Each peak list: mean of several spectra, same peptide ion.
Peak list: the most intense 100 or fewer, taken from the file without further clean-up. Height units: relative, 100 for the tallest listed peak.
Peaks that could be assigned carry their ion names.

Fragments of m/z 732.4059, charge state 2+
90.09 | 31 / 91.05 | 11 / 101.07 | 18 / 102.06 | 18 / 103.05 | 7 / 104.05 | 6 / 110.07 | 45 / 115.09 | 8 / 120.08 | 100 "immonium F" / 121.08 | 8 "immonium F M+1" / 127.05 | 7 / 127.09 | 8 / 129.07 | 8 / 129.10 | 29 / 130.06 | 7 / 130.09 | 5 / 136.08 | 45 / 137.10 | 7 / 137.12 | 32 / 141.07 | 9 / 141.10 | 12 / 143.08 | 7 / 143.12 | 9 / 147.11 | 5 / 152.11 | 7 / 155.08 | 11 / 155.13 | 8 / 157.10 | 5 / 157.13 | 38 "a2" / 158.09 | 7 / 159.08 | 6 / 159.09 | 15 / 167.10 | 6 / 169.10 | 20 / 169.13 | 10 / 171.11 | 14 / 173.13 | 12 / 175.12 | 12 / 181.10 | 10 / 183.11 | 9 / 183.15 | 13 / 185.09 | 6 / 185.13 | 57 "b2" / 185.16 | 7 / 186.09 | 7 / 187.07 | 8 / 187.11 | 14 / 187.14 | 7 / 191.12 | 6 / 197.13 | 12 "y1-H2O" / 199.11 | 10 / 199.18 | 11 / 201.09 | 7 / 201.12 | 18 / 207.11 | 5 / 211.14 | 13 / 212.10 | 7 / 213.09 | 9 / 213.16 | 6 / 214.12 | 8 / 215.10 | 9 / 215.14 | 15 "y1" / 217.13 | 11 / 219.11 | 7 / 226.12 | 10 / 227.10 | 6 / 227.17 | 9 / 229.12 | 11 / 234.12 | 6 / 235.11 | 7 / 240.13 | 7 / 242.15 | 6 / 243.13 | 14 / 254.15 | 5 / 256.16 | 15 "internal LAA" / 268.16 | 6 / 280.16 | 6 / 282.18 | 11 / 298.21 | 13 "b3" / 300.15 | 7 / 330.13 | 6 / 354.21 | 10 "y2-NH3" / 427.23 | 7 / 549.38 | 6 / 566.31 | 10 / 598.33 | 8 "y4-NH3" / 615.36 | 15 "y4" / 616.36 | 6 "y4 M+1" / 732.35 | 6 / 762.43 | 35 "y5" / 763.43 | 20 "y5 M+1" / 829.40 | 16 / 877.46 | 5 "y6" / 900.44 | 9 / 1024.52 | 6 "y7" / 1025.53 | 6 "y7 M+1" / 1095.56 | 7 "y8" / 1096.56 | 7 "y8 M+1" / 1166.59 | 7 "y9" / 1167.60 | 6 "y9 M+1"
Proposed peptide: ALLAAFDFPFRK(cr), very strong, 99%
Mods: crotonylation on K12
Calculated mass: 1462.7973 Da
Share of listed intensity explained: 32%
Bonds covered: 8 of 11
Source protein: Large ribosomal subunit protein uL5 (rplE, P62399)

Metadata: Sample organism: Escherichia coli. The fragmentation method was HCD.